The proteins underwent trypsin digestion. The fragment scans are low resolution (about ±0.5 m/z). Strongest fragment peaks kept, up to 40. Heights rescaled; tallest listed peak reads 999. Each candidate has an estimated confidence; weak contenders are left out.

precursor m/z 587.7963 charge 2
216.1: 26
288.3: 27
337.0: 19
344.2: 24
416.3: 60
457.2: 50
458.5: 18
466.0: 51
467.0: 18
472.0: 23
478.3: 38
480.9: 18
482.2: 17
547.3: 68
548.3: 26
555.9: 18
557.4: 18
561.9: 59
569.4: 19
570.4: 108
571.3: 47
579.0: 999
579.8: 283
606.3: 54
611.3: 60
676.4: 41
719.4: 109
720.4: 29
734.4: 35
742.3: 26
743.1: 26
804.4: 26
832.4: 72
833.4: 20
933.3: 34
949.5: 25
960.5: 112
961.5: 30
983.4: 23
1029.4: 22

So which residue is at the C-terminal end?
It is arginine (R).

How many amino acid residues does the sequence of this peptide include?
The peptide is 9 residues long.

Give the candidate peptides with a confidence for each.
QLEQEMQIR
Confidence: 0.99
Also possible: nothing close

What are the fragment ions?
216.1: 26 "unknown"
288.3: 27 "y2"
337.0: 19 "unknown"
344.2: 24 "unknown"
416.3: 60 "y3"
457.2: 50 "unknown"
458.5: 18 "unknown"
466.0: 51 "unknown"
467.0: 18 "unknown"
472.0: 23 "unknown"
478.3: 38 "unknown"
480.9: 18 "unknown"
482.2: 17 "b4-NH3"
547.3: 68 "y4"
548.3: 26 "y4 13C"
555.9: 18 "unknown"
557.4: 18 "unknown"
561.9: 59 "unknown"
569.4: 19 "unknown"
570.4: 108 "unknown"
571.3: 47 "unknown"
579.0: 999 "parent-H2O 2+"
579.8: 283 "unknown"
606.3: 54 "unknown"
611.3: 60 "b5-NH3"
676.4: 41 "y5"
719.4: 109 "unknown"
720.4: 29 "unknown"
734.4: 35 "unknown"
742.3: 26 "b6-NH3"
743.1: 26 "unknown"
804.4: 26 "y6"
832.4: 72 "unknown"
833.4: 20 "unknown"
933.3: 34 "unknown"
949.5: 25 "unknown"
960.5: 112 "unknown"
961.5: 30 "unknown"
983.4: 23 "b8-NH3"
1029.4: 22 "unknown"